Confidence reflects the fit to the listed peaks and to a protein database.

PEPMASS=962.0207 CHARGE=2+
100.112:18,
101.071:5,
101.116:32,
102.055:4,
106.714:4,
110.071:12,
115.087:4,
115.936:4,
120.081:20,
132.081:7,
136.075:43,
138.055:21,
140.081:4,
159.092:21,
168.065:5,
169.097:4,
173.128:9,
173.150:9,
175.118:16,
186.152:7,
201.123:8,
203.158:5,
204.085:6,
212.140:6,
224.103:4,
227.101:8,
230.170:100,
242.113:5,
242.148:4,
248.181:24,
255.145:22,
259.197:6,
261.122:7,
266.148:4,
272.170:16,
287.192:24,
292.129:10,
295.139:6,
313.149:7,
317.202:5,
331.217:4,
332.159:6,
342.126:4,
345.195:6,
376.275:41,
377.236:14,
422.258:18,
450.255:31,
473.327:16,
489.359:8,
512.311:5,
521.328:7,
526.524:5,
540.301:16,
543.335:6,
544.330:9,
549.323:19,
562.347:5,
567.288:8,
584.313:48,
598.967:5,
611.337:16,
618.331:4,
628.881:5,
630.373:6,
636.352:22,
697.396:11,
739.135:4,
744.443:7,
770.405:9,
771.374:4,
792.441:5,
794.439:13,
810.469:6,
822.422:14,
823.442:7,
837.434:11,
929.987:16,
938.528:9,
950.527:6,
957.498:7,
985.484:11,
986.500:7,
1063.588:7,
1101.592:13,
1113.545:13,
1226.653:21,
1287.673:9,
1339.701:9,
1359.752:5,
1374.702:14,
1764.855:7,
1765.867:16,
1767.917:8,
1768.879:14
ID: [TMT6plex]-GYVSWYQLIPGSAPR
Reliability: almost certain, 99%
Modified residues: a TMT 6/10/11-plex tag on the N-terminus; Calculated mass: 1922.0253 Da; Mass error: +0.8 ppm; Share of listed intensity explained: 50%; Bond coverage: 11 of 14; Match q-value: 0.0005; Observed mass: 1922.027 Da; Cleavage: one end was not made by the enzyme
Peak labels: 101.071 [imm Q]; 136.075 [imm Y]; 159.092 [imm W]; 175.118 [y1]; 224.103 [int. PGS-H2O]; 230.170 [whole tag]; 242.113 [int. PGS]; 255.145 [y2-NH3]; 259.197 [a1]; 272.170 [y2]; 287.192 [b1]; 313.149 [int. PGSA]; 422.258 [a2]; 450.255 [b2]; 521.328 [a3]; 549.323 [b3]; 567.288 [y6-NH3]; 584.313 [y6]; 618.331 [b4-H2O]; 636.352 [b4]; 697.396 [y7]; 794.439 [a5]; 810.469 [y8]; 822.422 [b5]; 938.528 [y9]; 957.498 [a6]; 985.484 [b6]; 1101.592 [y10]; 1113.545 [b7]; 1226.653 [b8]; 1287.673 [y11]; 1339.701 [b9]; 1374.702 [y12]

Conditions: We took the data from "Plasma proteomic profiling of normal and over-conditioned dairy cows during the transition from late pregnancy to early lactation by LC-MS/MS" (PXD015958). Origin (species): Bos taurus. The digesting enzyme was trypsin. Acquired on Q Exactive Plus.